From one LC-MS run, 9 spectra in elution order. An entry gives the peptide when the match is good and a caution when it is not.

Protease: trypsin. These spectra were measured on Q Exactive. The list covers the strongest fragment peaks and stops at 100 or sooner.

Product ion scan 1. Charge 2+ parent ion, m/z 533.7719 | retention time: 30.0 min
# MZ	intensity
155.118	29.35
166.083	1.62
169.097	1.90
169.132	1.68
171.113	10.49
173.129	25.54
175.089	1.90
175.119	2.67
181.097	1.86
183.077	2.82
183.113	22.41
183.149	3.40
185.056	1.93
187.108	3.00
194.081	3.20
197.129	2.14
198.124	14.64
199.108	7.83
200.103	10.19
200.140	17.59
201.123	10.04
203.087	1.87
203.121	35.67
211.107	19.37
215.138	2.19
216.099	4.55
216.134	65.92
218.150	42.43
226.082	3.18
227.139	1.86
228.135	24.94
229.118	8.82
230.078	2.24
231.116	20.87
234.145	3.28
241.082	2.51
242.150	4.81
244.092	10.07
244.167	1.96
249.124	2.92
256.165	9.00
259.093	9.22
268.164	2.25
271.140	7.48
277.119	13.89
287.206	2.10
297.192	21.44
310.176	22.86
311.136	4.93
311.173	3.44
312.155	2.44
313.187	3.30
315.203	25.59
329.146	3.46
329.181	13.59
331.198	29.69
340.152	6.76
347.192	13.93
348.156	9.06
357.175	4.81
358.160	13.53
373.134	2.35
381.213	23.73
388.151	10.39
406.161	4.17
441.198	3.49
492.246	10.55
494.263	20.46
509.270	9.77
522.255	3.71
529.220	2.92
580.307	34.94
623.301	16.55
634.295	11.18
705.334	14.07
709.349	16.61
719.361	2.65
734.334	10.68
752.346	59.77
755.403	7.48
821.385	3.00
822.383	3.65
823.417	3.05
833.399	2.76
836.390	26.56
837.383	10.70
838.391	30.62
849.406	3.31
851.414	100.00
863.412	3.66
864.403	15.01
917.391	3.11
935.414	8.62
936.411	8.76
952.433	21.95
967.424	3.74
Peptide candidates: {"LNEEAQAYK as its M+1 isotope": "90%"}
Peak labels: 200.140: a2, 211.107: b2-NH3, 228.135: b2, 271.140: internal AQA, 310.176: y2, 311.136: internal EAQ-H2O, 329.146: internal EAQ, 329.181: a3, 340.152: b3-NH3, 357.175: b3, 373.134: internal NEE, 381.213: y3, 492.246: y4-NH3, 509.270: y4, 580.307: y5, 709.349: y6, 838.391: y7, 935.414: y8-NH3, 936.411: y8-NH3 13C, 952.433: y8

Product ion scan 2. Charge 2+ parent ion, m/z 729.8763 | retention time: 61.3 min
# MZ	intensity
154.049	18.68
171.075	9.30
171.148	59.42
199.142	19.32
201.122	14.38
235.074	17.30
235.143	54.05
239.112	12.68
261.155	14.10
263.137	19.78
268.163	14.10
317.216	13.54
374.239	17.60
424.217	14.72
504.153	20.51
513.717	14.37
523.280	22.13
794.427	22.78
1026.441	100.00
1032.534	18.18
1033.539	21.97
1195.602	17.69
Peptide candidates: {"VYYTHTGYVGGLK as its M+1 isotope": "90%"}
Peak labels: 235.143: a2, 263.137: b2, 317.216: y3, 374.239: y4, 794.427: y8, 1032.534: y10, 1033.539: y10 13C, 1195.602: y11

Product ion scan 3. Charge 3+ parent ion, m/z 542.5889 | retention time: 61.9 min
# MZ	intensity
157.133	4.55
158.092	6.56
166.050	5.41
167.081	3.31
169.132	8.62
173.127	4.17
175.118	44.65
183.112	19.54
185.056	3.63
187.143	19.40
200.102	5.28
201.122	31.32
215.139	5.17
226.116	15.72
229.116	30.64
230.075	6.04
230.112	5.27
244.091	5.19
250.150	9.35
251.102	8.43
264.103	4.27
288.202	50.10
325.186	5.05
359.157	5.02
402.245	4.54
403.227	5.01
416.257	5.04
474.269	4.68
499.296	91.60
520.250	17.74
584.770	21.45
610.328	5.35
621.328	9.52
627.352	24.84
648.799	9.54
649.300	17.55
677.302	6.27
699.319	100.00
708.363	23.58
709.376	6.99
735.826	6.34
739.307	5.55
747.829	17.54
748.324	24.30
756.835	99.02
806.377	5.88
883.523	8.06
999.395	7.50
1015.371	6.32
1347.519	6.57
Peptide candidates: {"IDTQEGGFEQPQVR, carrying a sodium ion in place of a proton (+21.982 Da) at an undetermined site": "90%"}
Peak labels: 158.092: y1-NH3, 175.118: y1, 201.122: a2, 226.116: internal QP, 229.116: b2, 230.112: internal TQ, 244.091: internal EGG, 250.150: y4++, 325.186: internal PQV, 359.157: internal TQE, 402.245: y3, 499.296: y4, 520.250: y9++, 584.770: y10++, 610.328: y5-NH3, 627.352: y5, 648.799: y11++, 699.319: y12++, 747.829: y13-H2O++, 748.324: y13-NH3++, 756.835: y13++, 999.395: b9

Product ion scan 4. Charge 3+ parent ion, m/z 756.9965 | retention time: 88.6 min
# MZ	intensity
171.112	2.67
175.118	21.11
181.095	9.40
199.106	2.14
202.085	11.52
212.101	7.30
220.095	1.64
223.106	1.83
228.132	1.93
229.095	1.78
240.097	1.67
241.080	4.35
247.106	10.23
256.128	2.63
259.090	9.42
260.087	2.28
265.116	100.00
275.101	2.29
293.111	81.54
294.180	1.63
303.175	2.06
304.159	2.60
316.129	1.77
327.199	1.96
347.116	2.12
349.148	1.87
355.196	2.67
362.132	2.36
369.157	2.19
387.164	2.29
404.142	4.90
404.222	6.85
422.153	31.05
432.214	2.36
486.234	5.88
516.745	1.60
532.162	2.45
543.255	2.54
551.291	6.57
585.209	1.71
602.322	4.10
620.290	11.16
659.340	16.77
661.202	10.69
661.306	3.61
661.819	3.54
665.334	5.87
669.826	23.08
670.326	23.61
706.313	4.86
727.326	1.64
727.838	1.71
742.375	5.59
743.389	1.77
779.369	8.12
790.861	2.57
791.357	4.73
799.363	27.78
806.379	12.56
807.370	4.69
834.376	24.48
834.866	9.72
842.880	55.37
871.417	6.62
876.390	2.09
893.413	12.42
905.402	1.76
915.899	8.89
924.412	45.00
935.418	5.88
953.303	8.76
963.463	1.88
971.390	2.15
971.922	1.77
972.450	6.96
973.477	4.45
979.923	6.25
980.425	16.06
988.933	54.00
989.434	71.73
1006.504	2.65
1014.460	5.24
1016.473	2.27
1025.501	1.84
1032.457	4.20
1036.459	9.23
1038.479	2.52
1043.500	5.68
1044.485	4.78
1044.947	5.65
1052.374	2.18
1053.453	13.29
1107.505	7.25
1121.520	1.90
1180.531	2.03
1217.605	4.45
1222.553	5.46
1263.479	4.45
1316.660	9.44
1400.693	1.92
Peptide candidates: {"YEEYSSGDVPNLNNNFTQR, carrying a sodium ion in place of a proton (+21.982 Da) at an undetermined site": "90%"}
Peak labels: 175.118: y1, 212.101: internal PN, 228.132: internal NL, 241.080: internal EE-H2O, 259.090: internal EE, 265.116: a2, 275.101: b2-H2O, 293.111: b2, 303.175: y2, 404.142: b3-H2O, 404.222: y3, 422.153: b3, 551.291: y4, 585.209: b4, 665.334: y5, 779.369: y6, 799.363: y14++, 842.880: y15++, 876.390: y7-NH3, 893.413: y7, 915.899: y16-NH3++, 924.412: y16++, 953.303: b8, 979.923: y17-H2O++, 980.425: y17-NH3++, 988.933: y17++, 989.434: y17++ 13C, 1006.504: y8, 1044.947: y18-NH3++, 1052.374: b9, 1053.453: y18++, 1263.479: b11, 1316.660: y11

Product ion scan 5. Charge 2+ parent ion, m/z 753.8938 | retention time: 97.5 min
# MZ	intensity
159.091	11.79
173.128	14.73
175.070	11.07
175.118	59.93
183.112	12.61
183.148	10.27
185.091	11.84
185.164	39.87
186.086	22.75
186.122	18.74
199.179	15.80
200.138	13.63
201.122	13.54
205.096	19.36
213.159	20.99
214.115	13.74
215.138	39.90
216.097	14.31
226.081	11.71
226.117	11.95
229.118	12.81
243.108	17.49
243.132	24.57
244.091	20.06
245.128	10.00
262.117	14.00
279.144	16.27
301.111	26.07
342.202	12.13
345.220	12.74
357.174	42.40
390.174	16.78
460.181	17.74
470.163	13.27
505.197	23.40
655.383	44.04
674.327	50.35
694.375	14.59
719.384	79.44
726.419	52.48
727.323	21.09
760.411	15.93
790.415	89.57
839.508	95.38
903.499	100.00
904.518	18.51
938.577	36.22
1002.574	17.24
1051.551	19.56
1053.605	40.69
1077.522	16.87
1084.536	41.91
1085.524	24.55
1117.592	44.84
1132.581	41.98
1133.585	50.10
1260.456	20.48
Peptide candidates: {"FGGQDVLAGNIIM[+15.9949]R": "90%"}
Peak labels: 175.118: y1, 205.096: b2, 243.108: internal GGQ, 262.117: b3, 301.111: internal GQD, 390.174: b4, 505.197: b5, 655.383: y6-CH4SO, 719.384: y6, 726.419: y7-CH4SO, 790.415: y7, 839.508: y8-CH4SO, 903.499: y8, 938.577: y9-CH4SO, 1002.574: y9, 1117.592: y10

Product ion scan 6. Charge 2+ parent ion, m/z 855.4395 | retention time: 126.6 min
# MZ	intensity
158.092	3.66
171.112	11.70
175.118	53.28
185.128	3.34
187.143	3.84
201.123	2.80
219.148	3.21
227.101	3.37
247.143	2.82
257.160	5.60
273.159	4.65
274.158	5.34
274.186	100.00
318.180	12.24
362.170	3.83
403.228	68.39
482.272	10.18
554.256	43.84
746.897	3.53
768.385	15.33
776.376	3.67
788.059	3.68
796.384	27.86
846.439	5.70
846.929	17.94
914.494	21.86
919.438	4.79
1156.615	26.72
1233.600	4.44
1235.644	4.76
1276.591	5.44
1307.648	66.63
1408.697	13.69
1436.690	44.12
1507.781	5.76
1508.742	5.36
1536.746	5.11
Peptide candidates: unknown

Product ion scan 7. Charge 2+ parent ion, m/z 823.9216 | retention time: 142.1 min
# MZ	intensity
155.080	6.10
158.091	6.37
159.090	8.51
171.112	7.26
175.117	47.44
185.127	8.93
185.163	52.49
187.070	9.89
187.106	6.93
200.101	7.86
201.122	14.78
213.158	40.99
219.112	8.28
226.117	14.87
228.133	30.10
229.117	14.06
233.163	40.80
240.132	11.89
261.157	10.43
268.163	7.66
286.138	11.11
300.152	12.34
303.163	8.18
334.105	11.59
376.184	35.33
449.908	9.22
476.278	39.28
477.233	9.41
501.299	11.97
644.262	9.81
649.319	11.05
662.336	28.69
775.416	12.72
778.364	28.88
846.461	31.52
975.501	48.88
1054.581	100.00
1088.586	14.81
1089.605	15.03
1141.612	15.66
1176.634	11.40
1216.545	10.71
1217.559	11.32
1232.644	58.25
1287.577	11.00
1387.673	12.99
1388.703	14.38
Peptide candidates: {"ADVQGSIEAIADSLTR as its M+1 isotope": "98%"}
Peak labels: 158.091: y1-NH3, 175.117: y1, 187.070: b2, 286.138: b3, 300.152: internal IAD, 476.278: y4, 662.336: y6, 775.416: y7, 846.461: y8, 975.501: y9, 1088.586: y10, 1232.644: y12

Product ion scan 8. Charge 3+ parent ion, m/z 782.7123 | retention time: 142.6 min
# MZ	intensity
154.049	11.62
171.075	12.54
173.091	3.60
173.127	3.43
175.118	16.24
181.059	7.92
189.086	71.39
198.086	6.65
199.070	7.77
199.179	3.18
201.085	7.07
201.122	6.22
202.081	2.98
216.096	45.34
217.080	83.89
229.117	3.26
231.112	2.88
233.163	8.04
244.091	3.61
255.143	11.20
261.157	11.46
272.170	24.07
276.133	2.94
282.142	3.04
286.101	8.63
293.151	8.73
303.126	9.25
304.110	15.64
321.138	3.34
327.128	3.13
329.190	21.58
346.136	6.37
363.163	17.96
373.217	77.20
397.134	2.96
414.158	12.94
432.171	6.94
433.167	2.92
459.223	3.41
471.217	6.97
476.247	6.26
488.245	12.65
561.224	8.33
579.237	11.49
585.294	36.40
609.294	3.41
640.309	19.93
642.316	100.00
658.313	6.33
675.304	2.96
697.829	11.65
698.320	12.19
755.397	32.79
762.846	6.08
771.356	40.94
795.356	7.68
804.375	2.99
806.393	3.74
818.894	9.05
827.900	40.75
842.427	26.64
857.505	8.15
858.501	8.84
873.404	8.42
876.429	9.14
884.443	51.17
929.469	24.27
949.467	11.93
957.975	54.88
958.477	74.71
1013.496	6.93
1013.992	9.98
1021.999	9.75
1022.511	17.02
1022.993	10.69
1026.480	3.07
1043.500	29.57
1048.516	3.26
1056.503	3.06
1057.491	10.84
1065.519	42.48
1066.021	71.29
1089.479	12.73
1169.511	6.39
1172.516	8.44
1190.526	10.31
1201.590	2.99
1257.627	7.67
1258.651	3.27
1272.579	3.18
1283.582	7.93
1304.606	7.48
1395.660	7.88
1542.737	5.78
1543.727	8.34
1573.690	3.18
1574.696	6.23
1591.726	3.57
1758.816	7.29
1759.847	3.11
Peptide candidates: {"SESQFLIFDTLNSSLGPDTPR plus a sodium ion in place of a proton (+21.982 Da), site not determined": "90%"}
Peak labels: 173.127: internal SL-CO, 175.118: y1, 189.086: a2, 198.086: internal SQ-H2O, 199.070: b2-H2O, 201.122: internal SL, 202.081: internal NS, 216.096: internal SQ, 217.080: b2, 233.163: internal FL-CO, 255.143: y2-NH3, 261.157: internal FL, 272.170: y2, 276.133: internal QF, 286.101: b3-H2O, 293.151: y5++, 304.110: b3, 363.163: internal SQF, 373.217: y3, 414.158: b4-H2O, 432.171: b4, 471.217: y4-NH3, 476.247: internal SQFL, 488.245: y4, 561.224: b5-H2O, 579.237: b5, 585.294: y5, 642.316: y6, 697.829: y13++, 755.397: y7, 762.846: y14-NH3++, 771.356: y14++, 818.894: y15-H2O++, 827.900: y15++, 842.427: y8, 884.443: y16++, 929.469: y9, 949.467: y17-NH3++, 957.975: y17++, 958.477: y17++ 13C, 1013.496: y18-NH3++, 1013.992: y18-NH3++ 13C, 1021.999: y18++, 1026.480: y10-NH3, 1043.500: y10, 1056.503: y19-H2O++, 1065.519: y19++, 1066.021: y19++ 13C, 1089.479: b9, 1172.516: b10-H2O, 1190.526: b10, 1257.627: y12, 1573.690: b14-H2O, 1574.696: b14-NH3, 1591.726: b14

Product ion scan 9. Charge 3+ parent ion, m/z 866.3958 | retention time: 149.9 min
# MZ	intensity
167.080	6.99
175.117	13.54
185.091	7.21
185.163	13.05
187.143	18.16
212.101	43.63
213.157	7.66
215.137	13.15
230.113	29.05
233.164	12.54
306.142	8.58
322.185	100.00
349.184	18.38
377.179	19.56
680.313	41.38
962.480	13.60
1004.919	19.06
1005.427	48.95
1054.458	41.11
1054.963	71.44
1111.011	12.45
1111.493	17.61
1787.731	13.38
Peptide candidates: {"ASAFIVIENFTNMLNDDWGDFR, carrying a sodium ion in place of a proton (+21.982 Da) at an undetermined site": "40%"}
Peak labels: 175.117: y1, 185.163: internal IV-CO, 212.101: b3-H2O, 213.157: internal IV, 230.113: b3, 306.142: internal SAF, 322.185: y2, 349.184: a4, 377.179: b4, 680.313: y5, 1004.919: y16++, 1054.458: y17++, 1054.963: y17++ 13C, 1111.011: y18++